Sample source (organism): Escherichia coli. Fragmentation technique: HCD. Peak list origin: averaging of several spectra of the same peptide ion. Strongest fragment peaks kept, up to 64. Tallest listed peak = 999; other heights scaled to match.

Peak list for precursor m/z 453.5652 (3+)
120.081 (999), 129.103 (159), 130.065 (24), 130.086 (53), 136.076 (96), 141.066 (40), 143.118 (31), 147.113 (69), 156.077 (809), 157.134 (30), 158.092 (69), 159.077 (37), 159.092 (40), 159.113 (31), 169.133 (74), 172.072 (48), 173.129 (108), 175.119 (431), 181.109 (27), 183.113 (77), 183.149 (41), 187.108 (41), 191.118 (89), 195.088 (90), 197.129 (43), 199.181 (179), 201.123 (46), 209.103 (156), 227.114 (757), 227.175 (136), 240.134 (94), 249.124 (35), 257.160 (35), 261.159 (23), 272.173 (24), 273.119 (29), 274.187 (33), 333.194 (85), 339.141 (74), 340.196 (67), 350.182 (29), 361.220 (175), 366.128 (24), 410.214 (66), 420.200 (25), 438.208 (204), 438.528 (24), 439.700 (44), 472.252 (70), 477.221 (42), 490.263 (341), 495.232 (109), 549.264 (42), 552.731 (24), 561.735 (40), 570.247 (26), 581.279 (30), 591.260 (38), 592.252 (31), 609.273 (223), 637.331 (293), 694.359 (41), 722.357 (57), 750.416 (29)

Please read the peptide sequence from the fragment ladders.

Precursor at m/z 453.5652 and 3+, hence neutral mass 1357.674 Da.

For the y series, read from the C-terminus and start from water plus a proton (19.018):
y1 175.119: +156.101 = R
y2 274.187: +99.068 = V
y3 361.220: +87.033 = S
y4 490.263: +129.043 = E
y5 637.331: +147.068 = F
y6 750.416: +113.085 = L/I
Step from the final y ion to the whole peptide (MH+): 608.27 = residues left unassigned

Stepping through the b ions from the N-terminus, beginning from a proton (1.007):
b2 195.088: +194.081 = a gap (could be G + H, in either order)
b4 339.141: +144.053 = a gap (could be G + S, in either order)
b5 438.208: +99.067 = V
b6 495.232: +57.024 = G
b7 609.273: +114.041 = N
b8 722.357: +113.084 = L/I

Putting the steps together: <gap 194.081><gap 144.053>VGNLFESVR. This is not a full sequence. L is written for L/I.

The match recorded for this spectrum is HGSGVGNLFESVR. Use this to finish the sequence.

Gap 194.081 -> HG (194.080)
Gap 144.053 -> SG (144.053)
Total: 1357.674 Da calculated, 1357.674 Da from the precursor.

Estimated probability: 0.99
Peak annotations: 175.119 (y1), 274.187 (y2), 361.220 (y3), 490.263 (y4), 637.331 (y5), 750.416 (y6), 195.088 (b2), 339.141 (b4), 438.208 (b5), 495.232 (b6), 609.273 (b7), 722.357 (b8), 158.092 (y1-NH3), 257.160 (y2-NH3), 472.252 (y4-H2O), 420.200 (b5-H2O), 477.221 (b6-H2O), 591.260 (b7-H2O), 592.252 (b7-NH3), 410.214 (a5), 581.279 (a7), 694.359 (a8), 159.113 (internal-SV-CO), 172.072 (internal-GN), 187.108 (internal-SV), 261.159 (internal-LF), 120.081 (imm. F)